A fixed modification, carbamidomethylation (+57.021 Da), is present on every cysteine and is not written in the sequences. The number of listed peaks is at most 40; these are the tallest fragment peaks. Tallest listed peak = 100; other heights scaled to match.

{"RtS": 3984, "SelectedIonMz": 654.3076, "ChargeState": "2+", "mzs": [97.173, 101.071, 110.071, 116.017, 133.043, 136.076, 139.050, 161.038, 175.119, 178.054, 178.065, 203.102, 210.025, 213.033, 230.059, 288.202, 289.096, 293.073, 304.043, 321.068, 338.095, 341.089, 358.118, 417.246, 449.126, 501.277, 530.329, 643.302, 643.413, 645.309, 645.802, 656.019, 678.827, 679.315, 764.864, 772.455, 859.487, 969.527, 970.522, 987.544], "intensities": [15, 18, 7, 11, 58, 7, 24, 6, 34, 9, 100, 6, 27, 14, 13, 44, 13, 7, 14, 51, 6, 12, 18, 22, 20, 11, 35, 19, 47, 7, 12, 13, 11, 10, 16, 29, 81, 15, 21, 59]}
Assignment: CCQSEILELR
Match confidence: confident
PTMs: only the fixed ones
Calculated mass: 1306.6010 Da
Explained intensity: 59%
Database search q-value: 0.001
Precursor neutral mass: 1306.601 Da
Cleavage: one end was not made by the enzyme
Residues whose order the peaks leave open: none
Peak labels: 175.119 (y1); 288.202 (y2); 417.246 (y3); 530.329 (y4); 643.413 (y5); 772.455 (y6); 859.487 (y7); 987.544 (y8); 321.068 (b2); 449.126 (b3); 969.527 (y8-18); 970.522 (y8-17); 133.043 (a1); 293.073 (a2); 289.096 (internal-CQ); 101.071 (Imm-Q)

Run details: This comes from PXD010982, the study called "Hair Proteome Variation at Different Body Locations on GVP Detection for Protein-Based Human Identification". The sample derives from Homo sapiens. The study examines how the hair proteome varies between body locations (head, arm, pubic) and whether this affects detection of genetically variant peptides used for protein-based human identification. Single one-inch hairs from three individuals, four replicate hairs per body location, were analysed by bottom-up proteomics, including one replicate set prepared by protein/DNA co-extraction. Proteins were proteolysed with trypsin. Fragment spectra were generated by HCD and measured on Q Exactive.